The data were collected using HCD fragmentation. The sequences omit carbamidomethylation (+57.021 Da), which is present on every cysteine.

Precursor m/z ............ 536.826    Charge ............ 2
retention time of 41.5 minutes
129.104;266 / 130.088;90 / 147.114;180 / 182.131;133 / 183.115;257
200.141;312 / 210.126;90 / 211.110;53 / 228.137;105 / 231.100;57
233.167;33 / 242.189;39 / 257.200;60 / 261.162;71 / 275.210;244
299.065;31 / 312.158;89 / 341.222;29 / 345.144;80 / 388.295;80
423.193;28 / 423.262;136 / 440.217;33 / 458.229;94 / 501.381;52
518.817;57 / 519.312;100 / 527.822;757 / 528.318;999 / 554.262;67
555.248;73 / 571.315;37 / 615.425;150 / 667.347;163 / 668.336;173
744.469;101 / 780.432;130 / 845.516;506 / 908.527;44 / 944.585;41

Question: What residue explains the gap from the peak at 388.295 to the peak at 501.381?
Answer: Gap 113.086: leucine or isoleucine (L/I), residue mass 113.084.

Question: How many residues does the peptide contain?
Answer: The peptide is 9 residues long.

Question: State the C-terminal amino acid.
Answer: K (lysine).

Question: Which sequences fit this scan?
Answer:
- QVTENLIKK	99%

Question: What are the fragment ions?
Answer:
528.32 precursor-NH3++
527.82 precursor-H2O++
845.52 y7
200.14 a2
129.10 y1-H2O
275.21 y2
147.11 y1
668.34 b6-NH3
667.35 b6-H2O
615.43 y5
423.26 y7++
780.43 b7-H2O
228.14 b2
744.47 y6
458.23 b4
130.09 y1-NH3
210.13 b2-H2O
312.16 b3-NH3
388.30 y3
345.14 int(TEN)
555.25 b5-NH3
554.26 b5-H2O
257.20 y2-H2O
231.10 int(TE)
211.11 b2-NH3
501.38 y4
908.53 b8-H2O
944.59 y8
242.19 int(IK)
440.22 b4-H2O
341.22 int(NLI)

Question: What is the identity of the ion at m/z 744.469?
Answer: Peak at m/z 744.469, assigned y6: the last 6 residues (ENLIKK), charge 1+.

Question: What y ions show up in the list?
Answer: y1, y2, y3, y4, y5, y6, y7 and y8.